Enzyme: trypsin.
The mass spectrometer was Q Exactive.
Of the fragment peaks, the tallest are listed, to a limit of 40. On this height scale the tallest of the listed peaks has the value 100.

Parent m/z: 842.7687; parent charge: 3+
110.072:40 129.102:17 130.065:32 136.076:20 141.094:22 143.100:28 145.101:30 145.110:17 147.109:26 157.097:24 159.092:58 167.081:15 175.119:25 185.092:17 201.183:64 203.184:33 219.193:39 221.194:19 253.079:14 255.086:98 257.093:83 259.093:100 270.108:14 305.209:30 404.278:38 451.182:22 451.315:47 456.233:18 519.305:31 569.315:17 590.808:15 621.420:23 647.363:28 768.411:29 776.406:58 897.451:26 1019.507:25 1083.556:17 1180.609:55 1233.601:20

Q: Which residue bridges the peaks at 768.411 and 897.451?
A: Observed 129.040, residue mass 129.043, matched to glutamate (E).

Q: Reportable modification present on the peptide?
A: Yes, the peptide has an iTRAQ 8-plex tag on the N-terminus.

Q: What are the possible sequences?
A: {"[iTRAQ8plex]-VDGAEWGVDLPSVEAQLGSHR": "99%"}

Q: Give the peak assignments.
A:
  110.072 immonium H
  159.092 immonium W
  175.119 y1
  404.278 b1
  456.233 y4
  519.305 b2
  569.315 y5
  590.808 y11 2+
  647.363 b4
  768.411 y7
  776.406 b5
  897.451 y8
  1019.507 b7
  1083.556 y10
  1180.609 y11
  1233.601 b9

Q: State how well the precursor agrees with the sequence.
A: Computed m/z 842.7678, giving +1.0 ppm error.

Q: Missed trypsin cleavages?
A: The peptide contains none.

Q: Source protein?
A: Plectin (PLEC, Q15149), residues 676 to 696.

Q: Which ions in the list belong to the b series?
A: b1, b2, b4, b5, b7 and b9.